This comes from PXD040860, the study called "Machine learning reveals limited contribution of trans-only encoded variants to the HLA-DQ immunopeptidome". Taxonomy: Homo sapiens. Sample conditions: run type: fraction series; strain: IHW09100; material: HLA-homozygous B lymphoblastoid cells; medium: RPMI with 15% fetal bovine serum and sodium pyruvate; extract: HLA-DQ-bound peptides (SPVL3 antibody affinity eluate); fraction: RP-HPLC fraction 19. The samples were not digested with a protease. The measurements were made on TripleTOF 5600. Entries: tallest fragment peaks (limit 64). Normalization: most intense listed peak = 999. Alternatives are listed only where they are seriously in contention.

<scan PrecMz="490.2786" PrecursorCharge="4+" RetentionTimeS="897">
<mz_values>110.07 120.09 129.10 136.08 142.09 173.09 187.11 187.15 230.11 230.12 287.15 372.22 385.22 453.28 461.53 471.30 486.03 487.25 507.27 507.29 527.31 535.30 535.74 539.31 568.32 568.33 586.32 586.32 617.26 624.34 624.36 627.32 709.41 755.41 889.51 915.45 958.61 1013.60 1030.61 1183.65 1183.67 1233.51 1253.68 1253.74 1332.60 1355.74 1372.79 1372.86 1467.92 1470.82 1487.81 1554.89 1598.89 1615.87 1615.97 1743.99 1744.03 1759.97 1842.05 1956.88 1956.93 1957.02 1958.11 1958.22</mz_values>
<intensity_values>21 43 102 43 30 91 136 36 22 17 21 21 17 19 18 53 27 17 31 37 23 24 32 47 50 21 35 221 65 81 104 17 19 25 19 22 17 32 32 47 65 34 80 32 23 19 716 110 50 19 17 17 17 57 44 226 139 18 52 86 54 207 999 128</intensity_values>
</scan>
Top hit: DVKKDFRSVRLRDLGPG
Est. probability: 0.90
Modifications: none
Theoretical neutral mass: 1957.0857 Da
Share of listed intensity explained: 58%
Bonds covered: 8 of 16
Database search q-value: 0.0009
Protein match: Agrin (AGRN, O00468)
Peak identities: 173.09 = y2, 230.11 = y3, 535.30 = y10++, 1372.79 = y12, 1487.81 = y13, 1743.99 = y15, 461.53 = y16++++, 471.30 = b4, 586.32 = b5, 889.51 = b7, 1615.87 = b13, 539.31 = b13+++, 709.41 = y7-H2O, 1355.74 = y12-NH3, 1470.82 = y13-NH3, 453.28 = b4-H2O, 568.32 = b5-H2O, 1598.89 = b13-NH3, 187.11 = a2, 486.03 = precursor-NH3++++, 1958.11 = precursor, 372.22 = int(KKD), 385.22 = int(LRD)